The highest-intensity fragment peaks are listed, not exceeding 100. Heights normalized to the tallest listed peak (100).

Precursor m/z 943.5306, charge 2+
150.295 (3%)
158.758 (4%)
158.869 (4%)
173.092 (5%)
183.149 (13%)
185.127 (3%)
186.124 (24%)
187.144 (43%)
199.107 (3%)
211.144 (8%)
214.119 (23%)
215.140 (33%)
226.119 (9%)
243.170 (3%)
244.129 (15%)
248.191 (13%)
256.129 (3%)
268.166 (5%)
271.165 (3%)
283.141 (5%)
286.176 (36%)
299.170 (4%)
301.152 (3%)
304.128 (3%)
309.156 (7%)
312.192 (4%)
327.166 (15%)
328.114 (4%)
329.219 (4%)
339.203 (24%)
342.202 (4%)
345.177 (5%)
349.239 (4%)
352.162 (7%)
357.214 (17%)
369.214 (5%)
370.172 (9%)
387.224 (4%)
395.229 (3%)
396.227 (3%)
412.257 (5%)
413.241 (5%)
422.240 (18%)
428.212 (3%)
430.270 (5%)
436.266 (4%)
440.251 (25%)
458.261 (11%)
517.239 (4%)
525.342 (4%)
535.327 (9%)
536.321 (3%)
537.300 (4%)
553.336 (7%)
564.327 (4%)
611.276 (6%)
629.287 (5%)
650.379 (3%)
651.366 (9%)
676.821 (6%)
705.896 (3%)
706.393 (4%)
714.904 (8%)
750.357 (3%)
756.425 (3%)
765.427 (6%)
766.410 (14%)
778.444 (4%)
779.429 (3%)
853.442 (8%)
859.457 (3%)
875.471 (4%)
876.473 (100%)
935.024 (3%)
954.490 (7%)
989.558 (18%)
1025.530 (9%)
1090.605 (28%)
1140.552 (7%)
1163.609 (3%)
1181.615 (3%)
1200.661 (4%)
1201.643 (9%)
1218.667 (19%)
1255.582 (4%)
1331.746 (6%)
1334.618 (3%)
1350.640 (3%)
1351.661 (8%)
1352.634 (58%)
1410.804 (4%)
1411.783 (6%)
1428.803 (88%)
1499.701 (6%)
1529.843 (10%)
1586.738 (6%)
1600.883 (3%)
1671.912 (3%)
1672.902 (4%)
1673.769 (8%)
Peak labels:
y2 +PK(+4) 248.191
y3 +T 349.239
y4 +S 436.266
y5 +Q 564.327
y6 +S 651.366
y7 +Q 779.429
y8 +P 876.473
y9 +L 989.558
y10 +T 1090.605
y11 +Q 1218.667
y12 +I 1331.746
y13 +P 1428.803
y13^2 714.904
y14 +T 1529.843
y14^2 765.427
y15 +A 1600.883
y16 +A 1671.912
b2 +TI 215.140
b3 +A 286.176
b4 +A 357.214
b5 +T 458.261
y11-18 1200.661
y11-17 1201.643
y13-18 1410.804
y13-17 1411.783
y13-18^2 705.896
y13-17^2 706.393
y14-18^2 756.425
b3-18 268.166
b4-18 339.203
b5-18 440.251
b6-18 537.300
b8-18 778.444
a2 187.144
a4 329.219
prec-17^2 935.024
int AT 173.092
int PI-28 183.149
int IA 185.127
int TP 199.107
int PI 211.144
int PQ 226.119
int AAT 244.129
int TPI 312.192
int PIQTL 553.336
int PQSQST 629.287
y16+i 1672.902
Top hit: TIAATPIQTLPQSQSTPK(+4)
Match probability: 0.99
Not ruled out: -
Molecular formula: C82H136[2H]4N22O28; Monoisotopic mass: 1885.0458 Da; Error: +0.4 ppm; Explained intensity: 63%; Backbone bonds with an ion: 15 of 17; Species: Homo sapiens; Measured neutral mass: 1885.047 Da; Order not fixed by the main ion series: T1-I2, P17-K18

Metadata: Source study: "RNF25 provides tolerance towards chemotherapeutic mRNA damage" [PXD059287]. The specimen is from Homo sapiens. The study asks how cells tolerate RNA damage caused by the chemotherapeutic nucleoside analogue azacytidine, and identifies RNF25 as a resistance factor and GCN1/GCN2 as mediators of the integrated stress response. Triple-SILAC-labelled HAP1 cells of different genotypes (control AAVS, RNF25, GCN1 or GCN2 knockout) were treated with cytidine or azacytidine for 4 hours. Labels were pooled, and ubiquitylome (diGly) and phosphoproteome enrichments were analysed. The protein sample was treated with trypsin for digestion. The fragmentation method was HCD, and the measurements were made on Q Exactive Plus.